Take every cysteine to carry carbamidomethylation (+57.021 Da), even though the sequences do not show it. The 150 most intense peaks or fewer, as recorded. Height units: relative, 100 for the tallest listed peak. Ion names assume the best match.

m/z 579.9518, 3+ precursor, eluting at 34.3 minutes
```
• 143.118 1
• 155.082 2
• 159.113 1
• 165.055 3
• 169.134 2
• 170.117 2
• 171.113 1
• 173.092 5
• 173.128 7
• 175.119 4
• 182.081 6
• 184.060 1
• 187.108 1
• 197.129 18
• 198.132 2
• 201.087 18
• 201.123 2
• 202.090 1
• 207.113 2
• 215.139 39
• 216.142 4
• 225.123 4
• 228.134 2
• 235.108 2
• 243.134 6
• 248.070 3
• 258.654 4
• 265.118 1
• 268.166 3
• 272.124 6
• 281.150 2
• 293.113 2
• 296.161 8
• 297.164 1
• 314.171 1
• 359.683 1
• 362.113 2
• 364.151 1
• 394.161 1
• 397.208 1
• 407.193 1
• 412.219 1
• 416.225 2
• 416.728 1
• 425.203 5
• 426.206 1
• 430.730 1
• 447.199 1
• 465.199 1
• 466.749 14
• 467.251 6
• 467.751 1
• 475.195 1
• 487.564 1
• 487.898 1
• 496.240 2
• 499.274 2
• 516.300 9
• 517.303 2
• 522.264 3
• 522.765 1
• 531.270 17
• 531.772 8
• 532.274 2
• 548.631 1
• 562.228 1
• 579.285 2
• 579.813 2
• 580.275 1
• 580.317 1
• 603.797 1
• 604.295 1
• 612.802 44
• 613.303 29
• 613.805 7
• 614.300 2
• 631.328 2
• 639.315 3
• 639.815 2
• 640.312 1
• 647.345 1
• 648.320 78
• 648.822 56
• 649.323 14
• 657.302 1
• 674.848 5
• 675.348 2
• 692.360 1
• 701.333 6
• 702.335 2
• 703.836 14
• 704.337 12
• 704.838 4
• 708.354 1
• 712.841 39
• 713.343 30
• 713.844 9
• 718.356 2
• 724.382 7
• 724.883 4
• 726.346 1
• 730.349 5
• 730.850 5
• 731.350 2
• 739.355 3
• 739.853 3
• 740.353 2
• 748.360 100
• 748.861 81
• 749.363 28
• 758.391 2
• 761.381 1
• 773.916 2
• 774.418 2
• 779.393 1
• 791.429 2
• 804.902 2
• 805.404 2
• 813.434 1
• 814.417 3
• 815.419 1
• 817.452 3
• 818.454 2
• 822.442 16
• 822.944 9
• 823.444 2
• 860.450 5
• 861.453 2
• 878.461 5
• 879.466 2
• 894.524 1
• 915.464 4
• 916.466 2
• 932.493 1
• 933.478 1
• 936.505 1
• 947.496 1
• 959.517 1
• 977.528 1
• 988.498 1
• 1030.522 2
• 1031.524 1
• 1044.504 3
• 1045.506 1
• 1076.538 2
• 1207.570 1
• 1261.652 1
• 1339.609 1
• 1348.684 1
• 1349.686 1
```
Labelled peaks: 748.360: y13++, 748.861: y13++ isotope, 648.320: y11++, 648.822: y11++ isotope, 612.802: y10++, 712.841: y12++, 215.139: a2, 713.343: y12++ isotope, 613.303: y10++ isotope, 749.363: y13++ 2nd isotope, 201.087: internal AE, 531.270: y9++, 703.836: y12-H2O++, 649.323: y11++ 2nd isotope, 466.749: y8++, 704.337: y12-H2O++ isotope, 516.300: y4, 713.844: y12++ 2nd isotope, 296.161: b3-H2O, 531.772: y9++ isotope, 613.805: y10++ 2nd isotope, 173.128: internal LS-CO, 701.333: y6-NH3, 467.251: y8++ isotope, 243.134: b2, 272.124: internal AEA, 173.092: internal AE-CO, 425.203: b4-H2O, 915.464: y8-NH3, 225.123: b2-H2O, 175.119: y1, 704.838: y12-H2O++ 2nd isotope, 216.142: a2 isotope, 258.654: y4++, 739.355: y13-H2O++, 739.853: y13-H2O++ isotope, 1044.504: y9-NH3, 814.417: y7-NH3, 522.264: y9-H2O++, 639.315: y11-H2O++, 293.113: internal YE, 702.335: y6-NH3 isotope, 639.815: y11-H2O++ isotope, 532.274: y9++ 2nd isotope, 805.404: y14++ isotope, 804.902: y14++, 416.225: y7++, 631.328: y5, 916.466: y8-NH3 isotope, 207.113: internal AY-CO, 201.123: internal LS, 517.303: y4 isotope, 496.240: b5-H2O, 740.353: y13-H2O++ 2nd isotope, 235.108: internal AY, 614.300: y10++ 3rd isotope, 718.356: y6, 499.274: y4-NH3, 1045.506: y9-NH3 isotope, 522.765: y9-H2O++ isotope, 603.797: y10-H2O++, 359.683: y6++, 364.151: internal EAY, 815.419: y7-NH3 isotope, 202.090: internal AE isotope, 297.164: b3-H2O isotope, 604.295: y10-H2O++ isotope, 314.171: b3, 640.312: y11-H2O++ 2nd isotope, 465.199: internal AYET, 265.118: internal YE-CO, 416.728: y7++ isotope, 813.434: y7-H2O, 1207.570: y10-NH3, 394.161: internal YET, 932.493: y8, 467.751: y8++ 2nd isotope, 426.206: b4-H2O isotope
Leading candidate: EIAEAYETLSDANRR 99%
Monoisotopic mass: 1736.8329 Da; Intensity explained: 82%; Bond coverage: 12 of 14; Protein: DnaJ homolog subfamily B member 9 (DNAJB9, Q9UBS3); Position in protein: 69-83; Taxon: Homo sapiens; Neutral mass: 1736.834 Da; Stretches of unproven order: A12-R14

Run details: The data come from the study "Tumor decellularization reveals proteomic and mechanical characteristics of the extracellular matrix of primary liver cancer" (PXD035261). Origin (species): Homo sapiens. The peptides result from digestion with trypsin. Acquisition details: instrument Orbitrap Fusion Lumos, fragmentation HCD.